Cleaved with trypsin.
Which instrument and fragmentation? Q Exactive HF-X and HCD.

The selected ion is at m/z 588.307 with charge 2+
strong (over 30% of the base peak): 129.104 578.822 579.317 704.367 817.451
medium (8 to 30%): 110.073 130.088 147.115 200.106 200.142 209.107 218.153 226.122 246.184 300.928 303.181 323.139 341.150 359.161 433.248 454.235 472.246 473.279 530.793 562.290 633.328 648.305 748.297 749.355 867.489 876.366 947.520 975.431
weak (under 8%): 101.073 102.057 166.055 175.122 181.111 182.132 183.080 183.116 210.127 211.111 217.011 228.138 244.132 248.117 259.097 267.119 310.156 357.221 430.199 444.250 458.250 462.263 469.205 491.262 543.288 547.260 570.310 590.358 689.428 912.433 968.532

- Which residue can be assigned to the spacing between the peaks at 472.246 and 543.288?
  Difference 71.042, in line with alanine (A) (residue mass 71.037).

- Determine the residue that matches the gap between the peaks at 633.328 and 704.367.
  They sit 71.039 apart, and that matches alanine (A) (residue mass 71.037).

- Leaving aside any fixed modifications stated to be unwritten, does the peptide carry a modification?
  No, none.

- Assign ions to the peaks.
  147.115 = y1 | 218.153 = y2 | 433.248 = y4 | 562.290 = y5 | 633.328 = y6 | 704.367 = y7 | 817.451 = y8 | 473.279 = y9++ | 530.793 = y10++ | 359.161 = b3 | 472.246 = b4 | 543.288 = b5 | 129.104 = y1-H2O | 130.088 = y1-NH3 | 200.142 = y2-H2O | 341.150 = b3-H2O | 454.235 = b4-H2O | 444.250 = a4 | 101.073 = imm(Q) | 102.057 = imm(E)

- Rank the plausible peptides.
  DDKIAAESQAK
Conf.: 99%